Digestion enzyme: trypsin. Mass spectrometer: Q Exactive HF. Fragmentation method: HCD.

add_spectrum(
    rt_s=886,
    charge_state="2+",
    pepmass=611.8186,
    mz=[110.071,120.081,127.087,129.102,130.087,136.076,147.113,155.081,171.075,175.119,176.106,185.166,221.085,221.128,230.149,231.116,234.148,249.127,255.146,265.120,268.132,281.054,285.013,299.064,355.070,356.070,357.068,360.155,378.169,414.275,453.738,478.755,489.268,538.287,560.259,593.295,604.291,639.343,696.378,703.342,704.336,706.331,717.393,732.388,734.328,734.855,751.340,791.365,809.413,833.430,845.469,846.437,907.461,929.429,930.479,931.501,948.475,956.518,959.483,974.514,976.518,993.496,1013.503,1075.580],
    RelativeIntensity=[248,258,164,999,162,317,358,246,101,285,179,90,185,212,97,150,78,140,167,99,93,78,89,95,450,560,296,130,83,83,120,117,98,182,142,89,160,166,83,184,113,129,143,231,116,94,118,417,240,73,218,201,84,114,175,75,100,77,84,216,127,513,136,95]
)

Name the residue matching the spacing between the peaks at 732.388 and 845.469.
The two peaks differ by 113.081; this matches leucine or isoleucine (L/I), residue mass 113.084.

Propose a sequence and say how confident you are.
FTELKDDQVK
Estimated confidence: 99%

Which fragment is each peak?
120.081 -> immonium F, 129.102 -> y1-H2O, 130.087 -> y1-NH3, 147.113 -> y1, 221.128 -> a2, 231.116 -> b2-H2O, 249.127 -> b2, 360.155 -> b3-H2O, 378.169 -> b3, 478.755 -> y8-H2O++, 489.268 -> y4, 538.287 -> y9++, 604.291 -> y5, 732.388 -> y6, 845.469 -> y7, 956.518 -> y8-H2O, 974.514 -> y8, 1075.580 -> y9